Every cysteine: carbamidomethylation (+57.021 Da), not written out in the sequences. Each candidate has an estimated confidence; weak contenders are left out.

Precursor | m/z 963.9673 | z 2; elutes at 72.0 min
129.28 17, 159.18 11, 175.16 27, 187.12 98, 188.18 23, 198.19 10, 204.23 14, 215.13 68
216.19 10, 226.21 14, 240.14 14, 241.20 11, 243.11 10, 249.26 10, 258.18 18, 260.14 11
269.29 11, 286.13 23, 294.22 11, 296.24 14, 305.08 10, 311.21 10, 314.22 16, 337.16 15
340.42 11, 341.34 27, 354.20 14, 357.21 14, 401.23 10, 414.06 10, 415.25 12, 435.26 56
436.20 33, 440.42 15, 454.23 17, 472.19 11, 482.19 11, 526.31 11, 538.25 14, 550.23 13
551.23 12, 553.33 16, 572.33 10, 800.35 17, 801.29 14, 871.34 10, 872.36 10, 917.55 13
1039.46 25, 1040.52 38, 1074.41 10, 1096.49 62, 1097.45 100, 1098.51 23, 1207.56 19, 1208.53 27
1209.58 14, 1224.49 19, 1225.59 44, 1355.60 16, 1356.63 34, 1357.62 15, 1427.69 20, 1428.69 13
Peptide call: TIVADAMQ(deam)GPAAYSDLFR - 85%
PTMs: deamidation on Q8
Calculated monoisotopic mass: 1925.9193 Da
Explained intensity: 50%
Bond coverage: 10 of 17
Protein match: E3 ubiquitin-protein ligase RNF213 (RNF213, Q63HN8)
Residues: 2780-2797
Taxon: Homo sapiens
Residues the ladder does not order: T1-I2, A4-D5, G9-A12, Y13-S14, L16-F17
Peak annotations: 187.12 is a2; 215.13 is b2; 1096.49 is y10; 435.26 is y3; 1225.59 is y11; 1356.63 is y12; 1208.53 is y11-NH3; 175.16 is y1; 1039.46 is y9 or b11-NH3; 286.13 is a3; 1427.69 is y13; 1207.56 is y11-H2O; 800.35 is y6; 314.22 is b3; 553.33 is b6-H2O; 1357.62 is y12 iso1; 357.21 is a4; 296.24 is b3-H2O; 1209.58 is y11-NH3 iso1; 1428.69 is y13 iso1; 550.23 is y4; 482.19 is b5-H2O; 472.19 is a5; 871.34 is y7 or b9-NH3

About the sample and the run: Taxon: Homo sapiens. Cells lysed in T-PER with sonication, FASP trypsin digestion, high-pH reversed-phase tip fractionation into six fractions; nanoLC C18 80-min gradient on Orbitrap Fusion Lumos, DDA with HCD and ion-trap MS2. Conditions of this sample: run type: fraction series; strain: HCCLM3; material: cultured cells; health: hepatocellular carcinoma; medium: DMEM with 10% fetal bovine serum; extract: whole-cell lysate tryptic peptides, high-pH reversed-phase fractionated; fraction: 6. The proteins were cleaved with trypsin. Method used for fragmentation: HCD. Fragment m/z values are accurate only to about 0.5.